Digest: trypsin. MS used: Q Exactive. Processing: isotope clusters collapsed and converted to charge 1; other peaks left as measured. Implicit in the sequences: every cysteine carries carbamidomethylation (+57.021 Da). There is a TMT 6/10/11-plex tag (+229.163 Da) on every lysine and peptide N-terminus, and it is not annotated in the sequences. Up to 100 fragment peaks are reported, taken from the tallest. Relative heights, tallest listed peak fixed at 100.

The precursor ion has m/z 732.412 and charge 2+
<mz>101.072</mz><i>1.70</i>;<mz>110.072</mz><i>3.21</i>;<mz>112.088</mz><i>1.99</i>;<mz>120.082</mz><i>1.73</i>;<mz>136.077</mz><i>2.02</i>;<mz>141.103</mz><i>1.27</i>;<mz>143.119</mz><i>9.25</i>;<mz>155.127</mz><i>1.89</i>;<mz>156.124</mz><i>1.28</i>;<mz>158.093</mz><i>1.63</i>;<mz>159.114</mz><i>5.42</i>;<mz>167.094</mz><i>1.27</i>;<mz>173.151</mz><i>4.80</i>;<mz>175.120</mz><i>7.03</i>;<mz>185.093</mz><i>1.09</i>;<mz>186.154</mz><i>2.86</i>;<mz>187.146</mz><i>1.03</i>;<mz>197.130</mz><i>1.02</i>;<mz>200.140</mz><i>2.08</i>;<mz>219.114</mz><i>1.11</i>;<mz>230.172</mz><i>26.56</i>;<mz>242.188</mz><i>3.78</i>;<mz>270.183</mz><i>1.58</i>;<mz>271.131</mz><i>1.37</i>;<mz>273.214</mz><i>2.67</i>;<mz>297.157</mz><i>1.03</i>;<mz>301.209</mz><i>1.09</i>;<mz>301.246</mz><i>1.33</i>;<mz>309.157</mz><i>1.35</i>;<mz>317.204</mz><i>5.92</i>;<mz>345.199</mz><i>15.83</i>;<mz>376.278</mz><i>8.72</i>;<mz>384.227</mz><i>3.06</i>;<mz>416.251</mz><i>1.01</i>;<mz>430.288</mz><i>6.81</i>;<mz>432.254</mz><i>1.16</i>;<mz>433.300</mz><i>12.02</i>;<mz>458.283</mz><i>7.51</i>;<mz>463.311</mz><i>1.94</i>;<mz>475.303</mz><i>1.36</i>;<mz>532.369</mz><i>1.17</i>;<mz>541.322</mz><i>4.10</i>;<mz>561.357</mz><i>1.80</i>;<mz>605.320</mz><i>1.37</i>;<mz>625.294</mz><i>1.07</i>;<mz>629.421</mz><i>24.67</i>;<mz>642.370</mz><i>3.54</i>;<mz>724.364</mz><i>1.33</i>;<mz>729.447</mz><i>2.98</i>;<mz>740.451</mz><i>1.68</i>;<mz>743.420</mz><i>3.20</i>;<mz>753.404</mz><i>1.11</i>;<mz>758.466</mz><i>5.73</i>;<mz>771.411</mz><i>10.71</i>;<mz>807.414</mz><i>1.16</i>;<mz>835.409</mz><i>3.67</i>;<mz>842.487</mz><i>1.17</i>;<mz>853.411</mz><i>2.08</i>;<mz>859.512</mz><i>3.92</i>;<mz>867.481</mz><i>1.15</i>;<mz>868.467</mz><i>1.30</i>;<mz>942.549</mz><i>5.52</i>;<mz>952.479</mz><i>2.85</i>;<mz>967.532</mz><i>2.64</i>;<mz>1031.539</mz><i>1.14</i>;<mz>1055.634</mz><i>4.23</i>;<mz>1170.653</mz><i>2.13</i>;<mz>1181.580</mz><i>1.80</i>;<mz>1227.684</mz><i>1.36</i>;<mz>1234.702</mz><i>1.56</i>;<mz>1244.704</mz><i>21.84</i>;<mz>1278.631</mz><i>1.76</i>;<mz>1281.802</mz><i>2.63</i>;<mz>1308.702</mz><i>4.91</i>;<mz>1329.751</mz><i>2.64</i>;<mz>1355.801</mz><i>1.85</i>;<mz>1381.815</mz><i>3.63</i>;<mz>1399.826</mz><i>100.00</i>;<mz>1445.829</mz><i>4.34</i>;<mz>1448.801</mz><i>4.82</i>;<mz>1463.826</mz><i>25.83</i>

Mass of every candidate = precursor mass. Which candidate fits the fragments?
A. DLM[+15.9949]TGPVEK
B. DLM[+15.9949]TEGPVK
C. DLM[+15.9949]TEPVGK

Option: C; peptide: DLM[+15.9949]TEPVGK.

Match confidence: near certain, 99%
Matched peaks:
230.172,tag ion
317.204,a1
345.199,b1
376.278,y1
430.288,a2
433.300,y2
458.283,b2
532.369,y3
541.322,b3-64
605.320,b3
629.421,y4
642.370,b4-64
740.451,y5-18
758.466,y5
771.411,b5-64
807.414,a5
835.409,b5
842.487,y6-17
859.512,y6
868.467,b6-64
942.549,y7-64
967.532,b7-64
1031.539,b7
1055.634,y8-64
1463.826,p